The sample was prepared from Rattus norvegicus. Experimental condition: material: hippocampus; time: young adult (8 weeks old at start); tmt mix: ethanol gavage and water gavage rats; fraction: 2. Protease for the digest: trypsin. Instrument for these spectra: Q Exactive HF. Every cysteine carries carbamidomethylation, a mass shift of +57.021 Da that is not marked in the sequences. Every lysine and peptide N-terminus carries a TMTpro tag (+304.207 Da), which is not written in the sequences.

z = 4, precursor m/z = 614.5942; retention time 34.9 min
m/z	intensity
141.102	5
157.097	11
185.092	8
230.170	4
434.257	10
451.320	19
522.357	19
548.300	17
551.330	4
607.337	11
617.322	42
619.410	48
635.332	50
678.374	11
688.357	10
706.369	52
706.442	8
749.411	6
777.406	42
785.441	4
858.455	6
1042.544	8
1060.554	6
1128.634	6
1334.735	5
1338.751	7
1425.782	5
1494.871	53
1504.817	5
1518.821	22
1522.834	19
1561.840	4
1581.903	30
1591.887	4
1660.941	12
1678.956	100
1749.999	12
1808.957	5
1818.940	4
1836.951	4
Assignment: ENSAAPSPIRPHSTSPAK (confident, 99%)
Theoretical neutral mass: 2454.3476 Da
Precursor error: +0.0 ppm
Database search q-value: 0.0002
Order taken from the database: P8-R10, P11-H12, S13-T14
Assigned peaks: internal PS-CO = 157.097, internal PS = 185.092, b1 = 434.257, y1 = 451.320, y2 = 522.357, b2 = 548.300, internal PSPIR = 551.330, a3 = 607.337, b3-H2O = 617.322, y3 = 619.410, b3 = 635.332, a4 = 678.374, b4-H2O = 688.357, b4 = 706.369, y4 = 706.442, a5 = 749.411, b5 = 777.406, y8 = 1128.634, y11 = 1494.871, b12 = 1561.840, y12 = 1581.903, y13-H2O = 1660.941, y13 = 1678.956, y14 = 1749.999, a15 = 1808.957, b15-H2O = 1818.940, b15 = 1836.951